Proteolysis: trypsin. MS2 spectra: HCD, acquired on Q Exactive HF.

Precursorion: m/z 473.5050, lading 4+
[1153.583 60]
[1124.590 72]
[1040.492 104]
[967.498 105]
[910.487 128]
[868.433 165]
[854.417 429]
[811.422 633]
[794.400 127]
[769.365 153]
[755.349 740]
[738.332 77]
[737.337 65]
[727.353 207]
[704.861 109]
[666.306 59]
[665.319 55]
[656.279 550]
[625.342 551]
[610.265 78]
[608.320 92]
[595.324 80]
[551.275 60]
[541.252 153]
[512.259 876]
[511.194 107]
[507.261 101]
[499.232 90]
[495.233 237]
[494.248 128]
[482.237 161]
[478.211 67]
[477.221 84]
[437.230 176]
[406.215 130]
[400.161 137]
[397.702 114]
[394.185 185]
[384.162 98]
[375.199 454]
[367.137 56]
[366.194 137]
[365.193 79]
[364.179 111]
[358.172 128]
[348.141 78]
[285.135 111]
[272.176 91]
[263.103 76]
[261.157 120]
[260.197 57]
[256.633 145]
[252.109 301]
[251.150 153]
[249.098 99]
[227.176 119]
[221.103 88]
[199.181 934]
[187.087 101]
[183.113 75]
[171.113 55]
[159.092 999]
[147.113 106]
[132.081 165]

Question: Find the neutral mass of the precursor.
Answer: In daltons, 1889.991, from (m/z − 1.00728) × 4.

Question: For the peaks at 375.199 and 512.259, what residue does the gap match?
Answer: The peaks are 137.060 apart, matching histidine (H) with residue mass 137.059.

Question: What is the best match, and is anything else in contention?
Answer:
1) IIGAQHFDVVWLHNNK, 0.99

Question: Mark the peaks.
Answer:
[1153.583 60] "none"
[1124.590 72] "y9+"
[1040.492 104] "none"
[967.498 105] "none"
[910.487 128] "y7+"
[868.433 165] "none"
[854.417 429] "none"
[811.422 633] "y6+"
[794.400 127] "y6-NH3+"
[769.365 153] "none"
[755.349 740] "none"
[738.332 77] "none"
[737.337 65] "none"
[727.353 207] "none"
[704.861 109] "y11++"
[666.306 59] "none"
[665.319 55] "none"
[656.279 550] "none"
[625.342 551] "y5+"
[610.265 78] "none"
[608.320 92] "y5-NH3+"
[595.324 80] "none"
[551.275 60] "int. WLHN"
[541.252 153] "none"
[512.259 876] "y4+"
[511.194 107] "none"
[507.261 101] "none"
[499.232 90] "int. HFDV"
[495.233 237] "y4-NH3+"
[494.248 128] "y4-H2O+"
[482.237 161] "none"
[478.211 67] "none"
[477.221 84] "none"
[437.230 176] "int. WLH"
[406.215 130] "y6++"
[400.161 137] "int. HFD"
[397.702 114] "y6-NH3++"
[394.185 185] "int. GAQH"
[384.162 98] "none"
[375.199 454] "y3+"
[367.137 56] "none"
[366.194 137] "none"
[365.193 79] "int. LHN"
[364.179 111] "none"
[358.172 128] "y3-NH3+"
[348.141 78] "none"
[285.135 111] "int. HF"
[272.176 91] "none"
[263.103 76] "int. FD"
[261.157 120] "y2+"
[260.197 57] "none"
[256.633 145] "y4++"
[252.109 301] "int. HN"
[251.150 153] "int. LH"
[249.098 99] "none"
[227.176 119] "b2+"
[221.103 88] "none"
[199.181 934] "a2+"
[187.087 101] "none"
[183.113 75] "none"
[171.113 55] "int. IG"
[159.092 999] "imm. W"
[147.113 106] "y1+"
[132.081 165] "none"